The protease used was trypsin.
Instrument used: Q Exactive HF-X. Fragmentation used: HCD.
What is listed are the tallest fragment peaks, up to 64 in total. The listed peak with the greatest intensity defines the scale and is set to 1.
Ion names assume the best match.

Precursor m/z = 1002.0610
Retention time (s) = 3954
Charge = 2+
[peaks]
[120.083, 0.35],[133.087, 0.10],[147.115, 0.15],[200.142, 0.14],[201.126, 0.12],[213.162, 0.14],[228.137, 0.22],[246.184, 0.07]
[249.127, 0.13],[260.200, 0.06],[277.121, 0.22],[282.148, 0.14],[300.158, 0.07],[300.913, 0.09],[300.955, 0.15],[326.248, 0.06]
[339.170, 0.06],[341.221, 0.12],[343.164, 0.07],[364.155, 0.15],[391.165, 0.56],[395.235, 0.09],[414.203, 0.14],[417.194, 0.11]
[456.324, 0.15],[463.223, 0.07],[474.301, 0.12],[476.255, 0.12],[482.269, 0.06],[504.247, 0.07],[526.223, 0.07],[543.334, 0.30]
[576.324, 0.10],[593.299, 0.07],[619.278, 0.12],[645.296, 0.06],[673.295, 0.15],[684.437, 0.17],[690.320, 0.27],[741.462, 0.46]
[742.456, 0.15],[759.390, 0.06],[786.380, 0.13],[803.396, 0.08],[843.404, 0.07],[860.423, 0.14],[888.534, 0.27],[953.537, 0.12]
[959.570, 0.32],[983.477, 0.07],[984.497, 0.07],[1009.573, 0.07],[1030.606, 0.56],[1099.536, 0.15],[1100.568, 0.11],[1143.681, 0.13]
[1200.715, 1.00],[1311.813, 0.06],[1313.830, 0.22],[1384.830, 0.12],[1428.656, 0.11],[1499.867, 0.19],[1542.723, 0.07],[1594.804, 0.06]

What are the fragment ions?
147.115 [y1+ +K], 246.184 [y2+ +V], 474.301 [y4+ +DI], 684.437 [y6+ +PI], 741.462 [y7+ +G], 888.534 [y8+ +F], 959.570 [y9+ +A], 1030.606 [y10+ +A], 1143.681 [y11+ +I], 1200.715 [y12+ +G], 1384.830 [y14+ +AI], 1499.867 [y15+ +D], 277.121 [b2+ +FE], 391.165 [b3+ +N], 504.247 [b4+ +I], 619.278 [b5+ +D], 690.320 [b6+ +A], 803.396 [b7+ +I], 860.423 [b8+ +G], 673.295 [b6-NH3+], 786.380 [b7-NH3+], 843.404 [b8-NH3+], 249.127 [a2+], 476.255 [a4+], 200.142 [NI-CO internal], 213.162 [IV internal], 228.137 [NI internal], 300.158 [IDA internal], 343.164 [NID internal], 414.203 [NIDA internal], 120.083 [imm. F]

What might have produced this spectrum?
FENIDAIGIAAFGPIDIVK
Reliability: 0.99
Likely co-fragmented peptide: FTDVIDDVGYMIDFTPR [z=2] - 364.155 [b3+], 463.223 [b4+], 1099.536 [y9+], 1428.656 [y12+]